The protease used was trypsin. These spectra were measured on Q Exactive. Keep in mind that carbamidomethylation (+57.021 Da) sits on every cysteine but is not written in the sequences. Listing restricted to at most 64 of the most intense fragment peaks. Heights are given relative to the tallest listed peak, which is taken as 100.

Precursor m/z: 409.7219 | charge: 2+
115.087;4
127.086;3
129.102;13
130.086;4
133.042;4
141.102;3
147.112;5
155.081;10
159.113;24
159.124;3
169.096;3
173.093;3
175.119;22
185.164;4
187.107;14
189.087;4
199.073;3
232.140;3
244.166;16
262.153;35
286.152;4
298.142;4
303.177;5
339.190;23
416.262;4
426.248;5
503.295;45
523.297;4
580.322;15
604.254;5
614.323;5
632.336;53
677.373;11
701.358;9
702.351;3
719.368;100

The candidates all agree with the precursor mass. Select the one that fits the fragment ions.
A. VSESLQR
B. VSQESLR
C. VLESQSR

A, sequence VSESLQR. Matched b and y ion counts: 7 for A, 4 for B and 3 for C.

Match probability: 99%
Fragment assignments:
- a2, 159.113
- b2-H2O, 169.096
- y1, 175.119
- b2, 187.107
- y2-NH3, 286.152
- b3-H2O, 298.142
- y2, 303.177
- y3, 416.262
- y4, 503.295
- y5-H2O, 614.323
- y5, 632.336
- y6-H2O, 701.358
- y6, 719.368